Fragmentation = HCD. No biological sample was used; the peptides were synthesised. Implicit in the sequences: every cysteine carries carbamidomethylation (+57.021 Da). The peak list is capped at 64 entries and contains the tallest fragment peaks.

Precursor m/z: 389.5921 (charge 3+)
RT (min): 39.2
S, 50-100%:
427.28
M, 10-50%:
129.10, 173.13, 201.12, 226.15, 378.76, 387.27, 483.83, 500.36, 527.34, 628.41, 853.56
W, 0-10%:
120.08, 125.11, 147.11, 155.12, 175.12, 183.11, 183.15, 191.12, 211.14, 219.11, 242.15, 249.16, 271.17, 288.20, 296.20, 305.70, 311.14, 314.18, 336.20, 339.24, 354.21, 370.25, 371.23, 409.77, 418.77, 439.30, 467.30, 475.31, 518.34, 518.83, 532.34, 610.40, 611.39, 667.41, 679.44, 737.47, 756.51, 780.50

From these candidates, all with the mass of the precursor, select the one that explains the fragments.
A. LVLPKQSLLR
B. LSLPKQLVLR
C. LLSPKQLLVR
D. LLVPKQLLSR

The answer is B. Ion types: b and y; matched: 4 for A, 14 for B, 11 for C and 3 for D.

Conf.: 0.99
Peak labels:
173.13 a2
175.12 y1
183.11 b2-18
183.15 int LP-28
201.12 b2
211.14 int LP
226.15 int PK
242.15 int QL
271.17 y2-17
288.20 y2
296.20 b3-18
339.24 int LPK
354.21 int PKQ
370.25 y3-17
378.76 y6^2
387.27 y3
418.77 y7-17^2
427.28 y7^2
467.30 int LPKQ
475.31 y8-17^2
483.83 y8^2
500.36 y4
518.34 y9-18^2
518.83 y9-17^2
527.34 y9^2
611.39 y5-17
628.41 y5
667.41 b6
756.51 y6
780.50 b7
853.56 y7